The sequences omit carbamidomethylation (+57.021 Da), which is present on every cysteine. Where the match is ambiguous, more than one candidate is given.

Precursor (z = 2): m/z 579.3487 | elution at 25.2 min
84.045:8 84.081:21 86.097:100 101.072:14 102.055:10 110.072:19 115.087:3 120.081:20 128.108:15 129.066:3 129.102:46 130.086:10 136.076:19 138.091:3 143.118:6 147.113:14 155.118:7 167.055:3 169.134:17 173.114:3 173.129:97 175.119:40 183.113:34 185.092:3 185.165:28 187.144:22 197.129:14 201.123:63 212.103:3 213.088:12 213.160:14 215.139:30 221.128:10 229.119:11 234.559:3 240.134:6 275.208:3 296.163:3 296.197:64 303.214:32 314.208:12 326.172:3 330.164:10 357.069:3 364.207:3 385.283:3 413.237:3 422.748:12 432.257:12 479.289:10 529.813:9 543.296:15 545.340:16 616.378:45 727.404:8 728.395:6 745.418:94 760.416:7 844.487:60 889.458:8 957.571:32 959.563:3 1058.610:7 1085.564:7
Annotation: 175.119 [y1 +R]; 303.214 [y2 +K]; 432.257 [y3 +E]; 545.340 [y4 +I]; 616.378 [y5 +A]; 745.418 [y6 +E]; 844.487 [y7 +V]; 422.748 [y7++]; 957.571 [y8 +L]; 479.289 [y8++]; 1058.610 [y9 +T]; 529.813 [y9++]; 201.123 [b2 +VT]; 314.208 [b3 +L]; 727.404 [y6-H2O]; 728.395 [y6-NH3]; 364.207 [y6-H2O++]; 183.113 [b2-H2O]; 296.197 [b3-H2O]; 173.129 [a2]; 185.165 [int(LV-CO)]; 187.144 [int(TL-CO)]; 197.129 [int(TL-H2O)]; 213.160 [int(LV)]; 215.139 [int(TL)]; 229.119 [int(VE)]; 413.237 [int(LVEA)]; 84.045 [imm(E-H2O)]; 84.081 [imm(K-NH3)]; 86.097 [imm(L/I)]; 102.055 [imm(E)]
Proposed peptide: VTLVEAIEKR
Posterior probability: 99%
Modifications: none | Calculated monoisotopic mass: 1156.6816 Da | Matched intensity: 75% | Source protein: Microtubule-actin cross-linking factor 1, isoforms 1/2/3/4/5 (MACF1, Q9UPN3) | Neutral mass: 1156.683 Da | Residues whose order the peaks leave open: none

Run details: In terms of species, the sample is from Homo sapiens. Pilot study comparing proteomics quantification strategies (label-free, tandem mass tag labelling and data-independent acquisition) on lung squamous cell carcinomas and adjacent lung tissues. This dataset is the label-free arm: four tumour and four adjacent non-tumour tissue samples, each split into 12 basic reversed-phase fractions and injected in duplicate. Recorded for this sample: material: lung tissue; clinical group: adjacent non-tumor lung; method: label-free LC-MS/MS, Q Exactive, basic reversed-phase fractionation; fraction: bRPLC fraction 02. Proteolysis: trypsin. Method used for fragmentation: HCD.